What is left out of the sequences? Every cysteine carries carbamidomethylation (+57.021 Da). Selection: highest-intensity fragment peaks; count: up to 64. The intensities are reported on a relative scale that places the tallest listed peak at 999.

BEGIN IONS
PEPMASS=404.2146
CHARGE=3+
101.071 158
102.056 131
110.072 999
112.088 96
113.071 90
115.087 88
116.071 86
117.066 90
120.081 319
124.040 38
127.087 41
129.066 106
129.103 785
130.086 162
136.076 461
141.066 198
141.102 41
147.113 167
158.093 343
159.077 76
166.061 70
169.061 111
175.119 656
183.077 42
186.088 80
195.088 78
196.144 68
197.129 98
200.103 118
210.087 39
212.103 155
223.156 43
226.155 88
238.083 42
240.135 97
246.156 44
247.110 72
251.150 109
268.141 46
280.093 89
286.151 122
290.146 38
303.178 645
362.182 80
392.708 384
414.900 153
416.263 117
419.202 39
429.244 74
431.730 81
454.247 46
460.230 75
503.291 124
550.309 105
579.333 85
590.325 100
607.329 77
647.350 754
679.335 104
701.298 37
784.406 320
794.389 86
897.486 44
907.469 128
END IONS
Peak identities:
101.071	imm(Q)
110.072	imm(H)
112.088	imm(R-NH3)
129.066	GA internal
158.093	a2
169.061	b2-NH3
175.119	y1
186.088	b2
195.088	HG internal
200.103	AQ internal
223.156	IH-CO internal
246.156	y2
251.150	IH internal
286.151	a3
303.178	y3
392.708	y8++
416.263	y4
503.291	y5
590.325	y6
647.350	y7
784.406	y8
897.486	y9
Top candidate: NAQIHGSSIGAR, very strong
Mods: none
Theoretical neutral mass: 1209.6214 Da
Intensity explained: 53%
Cleavages seen: 10 of 11
Protein match: DUF1770-domain-containing protein (NCU00411, Q7RYQ0)
Protein positions: 154-165

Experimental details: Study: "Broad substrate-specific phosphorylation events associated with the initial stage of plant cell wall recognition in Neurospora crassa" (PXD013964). The sample was sourced from Neurospora crassa. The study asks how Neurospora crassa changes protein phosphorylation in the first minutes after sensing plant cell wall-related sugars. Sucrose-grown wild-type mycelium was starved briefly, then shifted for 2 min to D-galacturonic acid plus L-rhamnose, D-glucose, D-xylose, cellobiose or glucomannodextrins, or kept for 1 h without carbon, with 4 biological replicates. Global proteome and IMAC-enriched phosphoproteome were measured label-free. Experimental condition: strain: FGSC 2489; genotype: wild type; medium: Vogel's salts, pre-grown on 2% sucrose; treatment: D-galacturonic acid + L-rhamnose; dose: 1 mM each; time: 2 minute. Digestion was done with trypsin. Instrument: Q Exactive.